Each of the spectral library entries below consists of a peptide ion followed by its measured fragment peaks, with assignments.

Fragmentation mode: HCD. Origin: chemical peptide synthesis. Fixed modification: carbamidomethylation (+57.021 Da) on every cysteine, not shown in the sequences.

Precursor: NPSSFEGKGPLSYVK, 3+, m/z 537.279
110.0713:8
120.0809:13 imm(F)
129.1024:17 y(1)-H2O
130.0853:4 y(1)-NH3
136.0748:4 imm(Y)
147.1128:12 y(1)
184.1080:7 a(2)
185.1639:5
186.1229:6 internal-GK
195.0754:6 b(2)-NH3
212.1031:12 b(2)
264.0966:4
277.1162:4 internal-FE
282.1085:4 b(3)-NH3
331.1561:11
353.7107:10 y(6)²⁺
382.2213:8 y(7)²⁺
404.6900:4
408.8934:4
409.2338:4
439.1601:6
457.1708:6
474.7794:57 y(9)²⁺
493.2613:6
496.2762:10 y(4)
499.2647:100 y(14)³⁺
500.2516:7
501.2599:7
505.9203:29
511.9234:9
519.9289:6
525.6023:16
525.9283:85
528.2780:5
530.2961:15 y(10)-H2O²⁺
530.9393:6
531.2748:41 prec-H2O³⁺
539.3013:36 y(10)²⁺
554.2509:7
564.3256:5
594.8228:5
609.3611:4 y(5)
612.8362:31 y(11)²⁺
623.8506:8
624.3586:8
628.2245:4
656.3513:33 y(12)²⁺
661.3149:4
674.8288:5
675.3292:6
690.8610:8 y(13)-H2O²⁺
691.3716:7
699.8674:61 y(13)²⁺
706.4185:9 y(6)
730.4145:4
735.8958:4
736.3940:6
748.3921:21 y(14)²⁺
756.9224:5
763.4355:21 y(7)
800.4629:6
874.4781:5
947.5328:4
948.5415:6
Confidence: near certain